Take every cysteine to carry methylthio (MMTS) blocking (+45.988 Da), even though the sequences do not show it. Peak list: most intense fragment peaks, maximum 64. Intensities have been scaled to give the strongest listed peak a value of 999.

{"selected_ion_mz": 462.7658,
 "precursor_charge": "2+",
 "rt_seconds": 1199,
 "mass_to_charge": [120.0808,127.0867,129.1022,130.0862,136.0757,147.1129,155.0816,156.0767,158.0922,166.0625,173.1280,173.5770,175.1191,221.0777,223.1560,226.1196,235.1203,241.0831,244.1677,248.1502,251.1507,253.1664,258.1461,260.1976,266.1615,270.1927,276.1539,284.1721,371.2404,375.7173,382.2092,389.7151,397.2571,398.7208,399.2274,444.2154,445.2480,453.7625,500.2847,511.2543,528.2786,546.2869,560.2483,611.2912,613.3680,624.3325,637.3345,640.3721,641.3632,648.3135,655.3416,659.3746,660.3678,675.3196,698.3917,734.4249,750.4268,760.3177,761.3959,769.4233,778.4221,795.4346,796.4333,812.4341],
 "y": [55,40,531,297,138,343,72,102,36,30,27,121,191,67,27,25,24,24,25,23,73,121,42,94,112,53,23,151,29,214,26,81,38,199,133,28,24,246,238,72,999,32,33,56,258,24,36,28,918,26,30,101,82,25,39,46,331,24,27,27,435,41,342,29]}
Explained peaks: 129.1022 = y1-18, 130.0862 = y1-17, 147.1129 = y1, 223.1560 = internal IH-28, 251.1507 = internal IH, 253.1664 = b2-17, 266.1615 = y2-18, 270.1927 = b2, 284.1721 = y2, 371.2404 = a3, 382.2092 = b3-17, 389.7151 = b6(2+), 397.2571 = y3, 453.7625 = precursor-18(2+), 500.2847 = a4, 511.2543 = b4-17, 528.2786 = b4, 613.3680 = a5, 624.3325 = b5-17, 637.3345 = y5-18, 641.3632 = b5, 655.3416 = y5, 750.4268 = a6, 761.3959 = b6-17, 778.4221 = b6
Proposed sequence: LREEIHK
Confidence: high
Mods: none
Chemical formula: C40H69N13O12
Precursor mass error: -2.0 ppm
Cleavages seen: 4 of 6
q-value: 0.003
Order taken from the database: L1-R2

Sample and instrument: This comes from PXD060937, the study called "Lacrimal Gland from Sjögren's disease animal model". Derived from Mus musculus. Sample details: material: lacrimal gland; strain: BALB/c; health: healthy control; time: 38 weeks of age; extract: urea lysate, S-Trap tryptic digest. Proteins were cut into peptides with trypsin. Peptides were fragmented with HCD and the spectra were recorded on Orbitrap Fusion ETD.